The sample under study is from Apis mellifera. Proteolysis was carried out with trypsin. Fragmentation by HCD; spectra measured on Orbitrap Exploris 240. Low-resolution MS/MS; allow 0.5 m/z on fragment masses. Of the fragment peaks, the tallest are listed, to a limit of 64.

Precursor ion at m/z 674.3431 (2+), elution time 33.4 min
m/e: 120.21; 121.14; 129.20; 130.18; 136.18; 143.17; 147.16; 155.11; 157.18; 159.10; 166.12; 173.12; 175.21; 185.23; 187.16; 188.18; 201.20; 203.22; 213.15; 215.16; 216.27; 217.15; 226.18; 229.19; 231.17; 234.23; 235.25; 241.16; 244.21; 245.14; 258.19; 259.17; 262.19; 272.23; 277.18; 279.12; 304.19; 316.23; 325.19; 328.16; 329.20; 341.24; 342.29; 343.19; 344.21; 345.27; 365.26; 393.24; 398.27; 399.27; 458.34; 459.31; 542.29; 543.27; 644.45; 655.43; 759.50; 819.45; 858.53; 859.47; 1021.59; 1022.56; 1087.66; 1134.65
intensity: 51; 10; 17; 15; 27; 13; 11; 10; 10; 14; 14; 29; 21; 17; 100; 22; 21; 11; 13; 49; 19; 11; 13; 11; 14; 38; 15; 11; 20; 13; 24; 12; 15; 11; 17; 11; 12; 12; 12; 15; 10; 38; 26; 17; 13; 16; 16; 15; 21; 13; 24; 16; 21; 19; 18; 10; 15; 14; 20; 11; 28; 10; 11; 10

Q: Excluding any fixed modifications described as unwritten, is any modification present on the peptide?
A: No.

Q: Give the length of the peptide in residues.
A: The peptide is 13 residues long.

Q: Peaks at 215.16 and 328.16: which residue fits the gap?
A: A difference of 113.00 is observed; it matches leucine or isoleucine (L/I), residue mass 113.08.

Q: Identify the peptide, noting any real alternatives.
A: DVLSDYIGSGPPK
Reliability: 99%

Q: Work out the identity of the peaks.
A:
- 129.20: y1-H2O
- 136.18: immonium Y
- 147.16: y1
- 187.16: a2
- 215.16: b2
- 226.18: y2-H2O
- 244.21: y2
- 328.16: b3
- 341.24: y3
- 398.27: y4
- 542.29: y6
- 655.43: y7

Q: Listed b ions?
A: b2 and b3.

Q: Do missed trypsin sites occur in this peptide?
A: Zero.

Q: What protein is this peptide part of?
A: Protein D2 isoform X1 (408516, A0A7M7IWK8), residues 128 to 140.